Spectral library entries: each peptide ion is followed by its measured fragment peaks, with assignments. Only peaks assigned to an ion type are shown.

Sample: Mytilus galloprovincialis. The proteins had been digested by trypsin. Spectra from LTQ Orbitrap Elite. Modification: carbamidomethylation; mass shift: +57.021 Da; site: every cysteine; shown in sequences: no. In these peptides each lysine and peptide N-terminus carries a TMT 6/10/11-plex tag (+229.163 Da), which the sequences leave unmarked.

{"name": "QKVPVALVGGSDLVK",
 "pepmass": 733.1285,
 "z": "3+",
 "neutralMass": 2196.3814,
 "mz": [230.169,376.273,814.549,904.524,1010.667,982.675,541.357,475.341,588.425,715.487,358.227,1003.592,1194.791,268.163,1081.697,330.231,786.552,687.487,1187.711,317.107,1053.706,456.306,358.245],
 "I": [1.000,0.534,0.471,0.425,0.401,0.371,0.318,0.240,0.212,0.211,0.158,0.155,0.130,0.115,0.109,0.100,0.095,0.078,0.075,0.072,0.069,0.061,0.058],
 "ann": ["whole tag","y1","b3","y7","b5","a5","b6^2+","y2","y3","b2","b1","y8","b7","int(PVA)","b6","a1","a3","a2","y10","int(GGSD)","a6","b4^2+","b2^2+"]}
Assignment confidence: 99%

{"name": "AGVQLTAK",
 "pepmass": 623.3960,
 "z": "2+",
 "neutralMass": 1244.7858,
 "mz": [230.169,1245.783,585.352,457.294,358.226,429.299,548.356,301.205,376.273,447.309,273.210,698.435,799.481,661.441,789.499,557.357,670.439,945.588,771.488,285.154,870.519,330.232,772.479,101.070,781.469,852.502],
 "I": [1.000,0.507,0.504,0.363,0.346,0.297,0.277,0.240,0.233,0.207,0.195,0.184,0.181,0.166,0.146,0.102,0.085,0.079,0.063,0.059,0.058,0.049,0.046,0.035,0.032,0.017],
 "ann": ["whole tag","parent","b4","b3","b2","a3","y3","b1","y1","y2","a1","b5","b6","y4","y5","a4","a5","y7","y5-H2O","int(GVQ)","b7","a2","y5-NH3","Q immonium","b6-H2O","b7-H2O"]}
Assignment confidence: 99%